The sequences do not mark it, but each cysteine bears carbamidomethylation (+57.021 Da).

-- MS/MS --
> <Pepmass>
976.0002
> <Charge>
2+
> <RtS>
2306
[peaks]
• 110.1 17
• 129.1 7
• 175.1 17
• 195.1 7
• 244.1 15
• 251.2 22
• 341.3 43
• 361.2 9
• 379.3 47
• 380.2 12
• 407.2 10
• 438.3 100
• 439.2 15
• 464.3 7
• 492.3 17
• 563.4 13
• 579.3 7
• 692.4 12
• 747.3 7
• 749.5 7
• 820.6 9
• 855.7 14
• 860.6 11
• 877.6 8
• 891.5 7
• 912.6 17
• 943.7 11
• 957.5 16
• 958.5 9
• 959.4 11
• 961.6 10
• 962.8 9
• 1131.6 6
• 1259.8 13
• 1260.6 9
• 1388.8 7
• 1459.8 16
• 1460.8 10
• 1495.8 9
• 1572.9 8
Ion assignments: y2 (244.1); y3 (341.3); y4 (438.3); y10 (1131.6); y12 (1259.8); y13 (1388.8); y14 (1459.8); y15 (1572.9); y16^2+ (855.7); b3 (379.3); b4 (492.3); b5 (563.4); b6 (692.4); b7 (749.5); b8 (820.6); y1-H2O (129.1); b3-H2O (361.2); b14-H2O (1495.8); a4 (464.3); Imm-H (110.1); b3 isotope (380.2); y4 isotope (439.2); y12 isotope (1260.6); y14 isotope (1460.8)
Possible sequences:
1) LQHLAEGATESQFTPPPK - 99%
Modified residues: none
Molecular formula: C87H135N23O28
Precursor error: +0.6 ppm
Matched intensity: 70%

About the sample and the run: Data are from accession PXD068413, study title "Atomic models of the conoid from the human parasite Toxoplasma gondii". This sample is of Toxoplasma gondii origin. Digestion enzyme: trypsin. What were the spectra measured on? Orbitrap Eclipse. Fragment m/z values are accurate only to about 0.5.